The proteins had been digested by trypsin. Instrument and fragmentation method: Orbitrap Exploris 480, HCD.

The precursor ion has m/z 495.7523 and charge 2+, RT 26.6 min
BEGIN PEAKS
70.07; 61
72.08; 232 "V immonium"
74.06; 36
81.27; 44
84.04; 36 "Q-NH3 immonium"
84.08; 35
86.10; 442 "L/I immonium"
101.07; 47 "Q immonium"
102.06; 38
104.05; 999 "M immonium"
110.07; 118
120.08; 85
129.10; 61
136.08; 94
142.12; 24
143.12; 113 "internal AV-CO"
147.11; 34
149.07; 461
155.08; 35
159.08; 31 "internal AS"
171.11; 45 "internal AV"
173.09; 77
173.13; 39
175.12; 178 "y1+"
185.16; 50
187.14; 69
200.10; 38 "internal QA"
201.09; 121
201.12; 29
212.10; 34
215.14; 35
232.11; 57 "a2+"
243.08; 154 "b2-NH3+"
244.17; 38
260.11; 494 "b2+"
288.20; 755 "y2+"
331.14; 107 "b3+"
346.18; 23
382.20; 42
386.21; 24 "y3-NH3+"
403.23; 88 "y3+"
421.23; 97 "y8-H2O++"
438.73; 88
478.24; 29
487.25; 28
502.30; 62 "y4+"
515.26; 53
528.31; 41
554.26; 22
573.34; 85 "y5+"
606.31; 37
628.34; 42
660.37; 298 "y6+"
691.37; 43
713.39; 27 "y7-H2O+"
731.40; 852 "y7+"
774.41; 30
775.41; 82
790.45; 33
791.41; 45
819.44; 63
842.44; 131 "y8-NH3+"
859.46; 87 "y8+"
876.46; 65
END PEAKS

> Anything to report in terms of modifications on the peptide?
The answer is no.

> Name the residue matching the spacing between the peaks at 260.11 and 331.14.
Difference 71.03, in line with alanine (A) (residue mass 71.04).

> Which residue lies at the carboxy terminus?
Residue: arginine (R).

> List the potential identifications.
1) MQASAVDIR 0.90

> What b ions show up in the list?
b2 and b3.

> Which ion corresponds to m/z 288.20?
Assignment for m/z 288.20: y2+, i.e. the last 2 residues (IR), charge 1+.

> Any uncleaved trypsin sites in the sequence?
Count: 0.

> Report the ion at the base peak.
mz=104.05; ion=M immonium; description=the immonium ion of methionine